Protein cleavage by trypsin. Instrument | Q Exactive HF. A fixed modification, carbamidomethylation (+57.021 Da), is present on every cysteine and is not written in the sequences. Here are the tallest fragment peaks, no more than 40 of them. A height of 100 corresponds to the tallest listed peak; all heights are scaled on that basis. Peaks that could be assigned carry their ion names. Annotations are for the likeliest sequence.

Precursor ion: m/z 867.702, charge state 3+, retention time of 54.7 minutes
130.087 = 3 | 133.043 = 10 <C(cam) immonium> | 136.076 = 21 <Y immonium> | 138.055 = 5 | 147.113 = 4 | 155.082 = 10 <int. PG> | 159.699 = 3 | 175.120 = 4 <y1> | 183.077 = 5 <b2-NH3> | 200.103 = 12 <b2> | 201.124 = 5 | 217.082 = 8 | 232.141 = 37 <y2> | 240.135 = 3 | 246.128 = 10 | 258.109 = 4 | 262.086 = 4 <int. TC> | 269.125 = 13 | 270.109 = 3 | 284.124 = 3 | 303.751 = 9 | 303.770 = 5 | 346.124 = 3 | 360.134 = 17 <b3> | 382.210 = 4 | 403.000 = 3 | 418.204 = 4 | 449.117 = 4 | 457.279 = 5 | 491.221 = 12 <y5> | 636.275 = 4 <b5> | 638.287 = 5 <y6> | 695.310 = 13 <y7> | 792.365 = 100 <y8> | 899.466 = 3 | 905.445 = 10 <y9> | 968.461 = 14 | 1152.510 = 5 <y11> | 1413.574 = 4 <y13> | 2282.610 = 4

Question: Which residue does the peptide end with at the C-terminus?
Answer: Arginine (R).

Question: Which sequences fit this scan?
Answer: AQCIYTGGSSYTCSCLPGFSGDGR (near certain)

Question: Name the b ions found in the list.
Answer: b2, b3 and b5.

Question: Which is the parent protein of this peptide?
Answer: Nidogen-1 (NID1, F6XH19), residues 794 to 817.

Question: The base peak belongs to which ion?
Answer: m/z 792.365 is identified as y8, representing the last 8 residues (PGFSGDGR), charge 1+.